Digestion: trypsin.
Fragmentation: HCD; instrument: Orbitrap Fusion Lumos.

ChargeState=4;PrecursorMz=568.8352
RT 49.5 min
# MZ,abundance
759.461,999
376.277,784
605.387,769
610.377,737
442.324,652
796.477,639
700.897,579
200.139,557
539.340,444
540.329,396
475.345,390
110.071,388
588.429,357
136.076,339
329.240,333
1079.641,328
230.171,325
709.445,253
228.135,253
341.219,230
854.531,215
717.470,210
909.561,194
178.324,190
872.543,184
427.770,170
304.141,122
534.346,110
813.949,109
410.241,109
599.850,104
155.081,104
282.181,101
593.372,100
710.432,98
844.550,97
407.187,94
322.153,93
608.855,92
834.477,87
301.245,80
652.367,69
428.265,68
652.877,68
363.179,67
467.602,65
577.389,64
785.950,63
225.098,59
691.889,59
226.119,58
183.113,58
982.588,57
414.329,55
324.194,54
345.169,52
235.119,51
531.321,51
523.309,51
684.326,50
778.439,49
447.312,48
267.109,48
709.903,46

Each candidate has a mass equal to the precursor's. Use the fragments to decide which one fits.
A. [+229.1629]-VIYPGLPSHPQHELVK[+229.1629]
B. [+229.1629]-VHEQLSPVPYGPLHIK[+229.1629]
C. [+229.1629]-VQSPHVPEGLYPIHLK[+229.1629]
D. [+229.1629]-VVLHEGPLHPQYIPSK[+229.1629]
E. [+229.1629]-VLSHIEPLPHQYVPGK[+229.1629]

Best fit: A

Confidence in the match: 0.99
Assigned peaks: 759.461 = b5 | 376.277 = y1 | 605.387 = b3 | 442.324 = b2 | 700.897 = y10(2+) | 540.329 = y7(2+) | 475.345 = y2 | 110.071 = imm. H | 588.429 = y3 | 136.076 = imm. Y | 329.240 = b1 | 1079.641 = y7 | 230.171 = intact tag | 854.531 = y5 | 717.470 = y4 | 872.543 = b6 | 427.770 = y5(2+) | 304.141 = PSH-H2O internal | 599.850 = y8-H2O(2+) | 155.081 = PG internal | 844.550 = a6 | 322.153 = PSH internal | 608.855 = y8(2+) | 834.477 = y13(2+) | 301.245 = a1 | 652.367 = y9(2+) | 363.179 = HPQ internal | 467.602 = y10(3+) | 577.389 = a3 | 785.950 = y12(2+) | 225.098 = SH internal | 691.889 = y10-H2O(2+) | 226.119 = PQ internal | 982.588 = y6 | 414.329 = a2 | 235.119 = HP internal | 531.321 = y7-H2O(2+) | 684.326 = PSHPQH internal | 778.439 = b12(2+) | 267.109 = HE internal | 709.903 = b11(2+)